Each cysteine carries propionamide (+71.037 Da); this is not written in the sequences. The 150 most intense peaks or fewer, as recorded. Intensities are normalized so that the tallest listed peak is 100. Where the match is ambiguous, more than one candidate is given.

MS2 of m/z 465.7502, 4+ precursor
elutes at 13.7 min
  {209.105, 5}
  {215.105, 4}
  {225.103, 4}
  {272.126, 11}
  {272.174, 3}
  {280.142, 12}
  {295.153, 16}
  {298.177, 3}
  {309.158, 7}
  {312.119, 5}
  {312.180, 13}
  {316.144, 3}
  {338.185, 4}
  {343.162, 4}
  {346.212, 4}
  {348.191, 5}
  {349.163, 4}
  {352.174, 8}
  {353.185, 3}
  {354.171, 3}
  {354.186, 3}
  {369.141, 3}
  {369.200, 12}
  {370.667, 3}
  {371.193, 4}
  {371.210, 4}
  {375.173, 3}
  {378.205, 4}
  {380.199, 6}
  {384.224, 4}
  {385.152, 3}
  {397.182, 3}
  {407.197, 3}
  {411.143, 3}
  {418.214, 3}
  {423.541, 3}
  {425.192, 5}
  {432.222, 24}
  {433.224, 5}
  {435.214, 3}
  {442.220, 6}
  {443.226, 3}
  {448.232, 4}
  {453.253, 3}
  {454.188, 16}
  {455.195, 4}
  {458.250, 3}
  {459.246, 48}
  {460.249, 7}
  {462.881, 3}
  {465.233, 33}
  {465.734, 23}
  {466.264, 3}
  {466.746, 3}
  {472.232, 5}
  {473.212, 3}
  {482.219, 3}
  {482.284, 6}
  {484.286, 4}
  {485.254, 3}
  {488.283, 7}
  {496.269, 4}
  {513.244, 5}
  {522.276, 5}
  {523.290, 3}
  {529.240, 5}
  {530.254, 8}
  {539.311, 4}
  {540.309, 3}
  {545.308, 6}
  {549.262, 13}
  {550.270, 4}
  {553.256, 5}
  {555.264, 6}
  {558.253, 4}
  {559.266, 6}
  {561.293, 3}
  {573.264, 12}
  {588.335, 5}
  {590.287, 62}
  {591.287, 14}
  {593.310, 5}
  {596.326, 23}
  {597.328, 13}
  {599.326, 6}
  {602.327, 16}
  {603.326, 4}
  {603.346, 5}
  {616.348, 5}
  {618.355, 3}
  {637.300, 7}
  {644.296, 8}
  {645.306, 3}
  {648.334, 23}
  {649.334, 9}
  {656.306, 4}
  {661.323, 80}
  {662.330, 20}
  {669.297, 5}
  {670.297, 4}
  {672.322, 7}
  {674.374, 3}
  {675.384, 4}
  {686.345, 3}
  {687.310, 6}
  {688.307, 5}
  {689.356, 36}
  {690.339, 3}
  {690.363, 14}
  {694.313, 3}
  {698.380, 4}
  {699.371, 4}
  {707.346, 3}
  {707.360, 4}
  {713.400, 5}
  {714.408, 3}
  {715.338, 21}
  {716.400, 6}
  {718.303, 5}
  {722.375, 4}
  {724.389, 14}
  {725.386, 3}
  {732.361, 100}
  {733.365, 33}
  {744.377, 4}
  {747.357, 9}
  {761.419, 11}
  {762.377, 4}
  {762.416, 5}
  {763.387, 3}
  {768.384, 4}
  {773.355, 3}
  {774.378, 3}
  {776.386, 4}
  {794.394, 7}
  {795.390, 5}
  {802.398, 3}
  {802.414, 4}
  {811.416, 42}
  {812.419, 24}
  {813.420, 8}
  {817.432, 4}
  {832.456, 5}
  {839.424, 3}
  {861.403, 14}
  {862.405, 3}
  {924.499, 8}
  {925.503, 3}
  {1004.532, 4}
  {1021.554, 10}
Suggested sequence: AHACVTGKPISQGGIHGR
Chance of being right: 98%
PTMs: only the fixed ones | Calculated monoisotopic mass: 1858.9584 Da | Bond coverage: 12 of 17 | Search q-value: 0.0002 | Specificity: one end was not made by the enzyme
Peak assignments: y8 at 811.416 | y8 M+1 at 812.419 | y6 at 596.326 | b4 at 454.188 | y7 at 724.389 | y6 M+1 at 597.328 | y3 at 369.200 | b3 at 280.142 | y10 at 1021.554 | y3-NH3 at 352.174 | y8 M+2 at 813.420 | y9 at 924.499 | y8-NH3 at 794.394 | y4 at 482.284 | b5 at 553.256 | y5-NH3 at 522.276 | b2 at 209.105 | b4 M+1 at 455.195 | y10-NH3 at 1004.532 | y16-H2O^2 at 817.432 | y7-NH3 at 707.360 | y5 at 539.311 | y9 M+1 at 925.503 | y7 M+1 at 725.386 | b8 at 839.424

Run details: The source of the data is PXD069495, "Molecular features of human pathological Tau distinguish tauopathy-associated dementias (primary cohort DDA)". Organism: Homo sapiens. Sample conditions: material: cerebral cortex; clinical group: chronic traumatic encephalopathy; extract: sarkosyl-insoluble fraction. The proteins had been digested by trypsin. The measurements were made on timsTOF Pro.